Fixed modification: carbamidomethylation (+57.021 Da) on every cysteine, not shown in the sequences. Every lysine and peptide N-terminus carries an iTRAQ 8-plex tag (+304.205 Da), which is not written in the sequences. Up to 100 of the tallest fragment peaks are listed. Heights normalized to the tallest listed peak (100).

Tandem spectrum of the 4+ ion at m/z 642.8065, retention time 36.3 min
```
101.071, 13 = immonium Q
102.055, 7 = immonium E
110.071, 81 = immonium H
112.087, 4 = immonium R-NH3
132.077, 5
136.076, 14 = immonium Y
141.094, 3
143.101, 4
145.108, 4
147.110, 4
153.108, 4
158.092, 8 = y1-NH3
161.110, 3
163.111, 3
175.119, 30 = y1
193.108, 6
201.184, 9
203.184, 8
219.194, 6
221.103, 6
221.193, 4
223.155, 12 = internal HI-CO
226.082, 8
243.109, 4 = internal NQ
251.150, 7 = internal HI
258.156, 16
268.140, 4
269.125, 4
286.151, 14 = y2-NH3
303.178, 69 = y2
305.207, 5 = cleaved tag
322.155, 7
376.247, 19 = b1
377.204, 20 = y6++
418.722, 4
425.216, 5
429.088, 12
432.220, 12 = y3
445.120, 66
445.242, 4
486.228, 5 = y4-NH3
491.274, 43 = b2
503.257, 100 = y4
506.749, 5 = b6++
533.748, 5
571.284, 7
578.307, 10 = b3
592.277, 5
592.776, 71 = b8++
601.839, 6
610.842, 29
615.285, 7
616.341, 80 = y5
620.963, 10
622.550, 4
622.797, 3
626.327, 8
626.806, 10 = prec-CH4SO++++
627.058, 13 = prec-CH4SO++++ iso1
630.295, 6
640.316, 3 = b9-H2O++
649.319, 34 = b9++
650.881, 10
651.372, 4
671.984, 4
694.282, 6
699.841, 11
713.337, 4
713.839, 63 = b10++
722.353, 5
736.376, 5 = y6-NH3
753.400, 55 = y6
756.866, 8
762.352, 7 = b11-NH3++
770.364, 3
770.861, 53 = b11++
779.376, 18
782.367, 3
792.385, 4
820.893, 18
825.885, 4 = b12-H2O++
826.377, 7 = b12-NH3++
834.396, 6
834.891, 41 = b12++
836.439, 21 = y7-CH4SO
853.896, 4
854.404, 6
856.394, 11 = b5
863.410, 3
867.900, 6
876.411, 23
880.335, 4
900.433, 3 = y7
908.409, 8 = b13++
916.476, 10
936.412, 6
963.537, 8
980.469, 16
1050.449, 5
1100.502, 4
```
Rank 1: ADSYDRGDLENQM(+15.99)HIAEQR [almost certain, 99%]
Modifications: oxidation on M13
Explained intensity: 67%
Cleavages seen: 16 of 18
Source protein: E3 ubiquitin-protein ligase ARIH2 (Arih2, A0A8I6A0Y1)
Position in protein: 467-485
Observed mass: 2567.197 Da
Order not fixed by the main ion series: Y4-D5, G7-D8

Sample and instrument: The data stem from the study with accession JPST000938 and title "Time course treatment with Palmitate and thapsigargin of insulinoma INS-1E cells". Taxon: Rattus rattus. The sample: material: INS-1E insulinoma cells; strain: INS-1E. The proteins had been digested by trypsin. MS2 spectra: HCD, acquired on LTQ Orbitrap Velos.